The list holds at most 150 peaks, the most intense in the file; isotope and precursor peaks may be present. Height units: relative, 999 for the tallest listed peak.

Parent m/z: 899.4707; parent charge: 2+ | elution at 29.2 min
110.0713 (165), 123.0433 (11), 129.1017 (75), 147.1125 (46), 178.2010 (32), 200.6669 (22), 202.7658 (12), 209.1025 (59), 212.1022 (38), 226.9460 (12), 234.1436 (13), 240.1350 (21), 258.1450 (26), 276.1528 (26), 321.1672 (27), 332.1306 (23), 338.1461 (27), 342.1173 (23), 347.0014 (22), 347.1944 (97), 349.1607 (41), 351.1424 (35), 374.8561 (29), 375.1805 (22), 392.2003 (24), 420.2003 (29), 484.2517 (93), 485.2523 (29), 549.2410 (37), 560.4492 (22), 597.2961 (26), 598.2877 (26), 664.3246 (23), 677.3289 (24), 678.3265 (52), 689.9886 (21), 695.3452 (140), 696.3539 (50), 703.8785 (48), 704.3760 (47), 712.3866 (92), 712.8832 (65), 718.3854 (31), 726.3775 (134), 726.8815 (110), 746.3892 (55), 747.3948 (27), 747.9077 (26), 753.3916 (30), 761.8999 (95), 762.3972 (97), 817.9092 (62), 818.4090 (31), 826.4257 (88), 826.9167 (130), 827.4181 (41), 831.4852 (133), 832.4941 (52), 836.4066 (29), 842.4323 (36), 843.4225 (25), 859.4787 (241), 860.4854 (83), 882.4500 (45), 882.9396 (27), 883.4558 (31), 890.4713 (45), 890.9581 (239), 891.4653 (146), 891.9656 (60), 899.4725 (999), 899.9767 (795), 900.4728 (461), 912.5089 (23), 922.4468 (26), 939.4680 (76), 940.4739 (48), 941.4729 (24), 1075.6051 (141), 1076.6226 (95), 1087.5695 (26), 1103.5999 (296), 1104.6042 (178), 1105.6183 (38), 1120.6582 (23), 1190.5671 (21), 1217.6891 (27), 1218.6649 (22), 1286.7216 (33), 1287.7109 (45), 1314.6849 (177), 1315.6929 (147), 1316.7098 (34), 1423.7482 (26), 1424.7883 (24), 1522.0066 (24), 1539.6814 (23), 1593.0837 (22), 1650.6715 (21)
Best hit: RLYQGQLPFPNHAEK (almost certain)
PTMs: none; Chemical formula: C82H124N24O22; Share of listed intensity explained: 80%; Backbone bonds with an ion: 9 of 14; Order taken from the database: R1-Q6
Marked peaks:
immonium H: 110.0713
y(1)-H2O: 129.1017
y(1): 147.1125
internal HA: 209.1025
internal PN: 212.1022
y(2)-H2O: 258.1450
y(2): 276.1528
internal HAE: 338.1461
y(3): 347.1944
internal PNH: 349.1607
internal PNHA: 420.2003
y(4): 484.2517
y(4) iso1: 485.2523
internal PNHAE: 549.2410
y(5): 598.2877
internal PFPNHA: 664.3246
y(6)-H2O: 677.3289
y(6)-NH3: 678.3265
y(6): 695.3452
y(6) iso1: 696.3539
b(12)++: 726.3775
b(12)++ iso1: 726.8815
b(6): 746.3892
b(6) iso1: 747.3948
b(13)-NH3++: 753.3916
b(13)++: 761.8999
b(13)++ iso1: 762.3972
b(14)-NH3++: 817.9092
b(14)-NH3++ iso1: 818.4090
b(14)++: 826.4257
a(7): 831.4852
a(7) iso1: 832.4941
y(7): 842.4323
b(7): 859.4787
b(7) iso1: 860.4854
p-H2O++: 890.4713
p-NH3++: 890.9581
p-NH3++ iso1: 891.4653
p-NH3++ iso2: 891.9656
p++: 899.4725
p++ iso1: 899.9767
p++ iso2: 900.4728
y(8)-NH3: 922.4468
y(8): 939.4680
y(8) iso1: 940.4739
y(8) iso2: 941.4729
a(9): 1075.6051
b(9): 1103.5999
b(9) iso1: 1104.6042
b(11): 1314.6849
b(11) iso1: 1315.6929

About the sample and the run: Recorded for this sample: run type: standard. For these spectra the fragmentation method was HCD. No biological sample was used; the peptides were synthesised.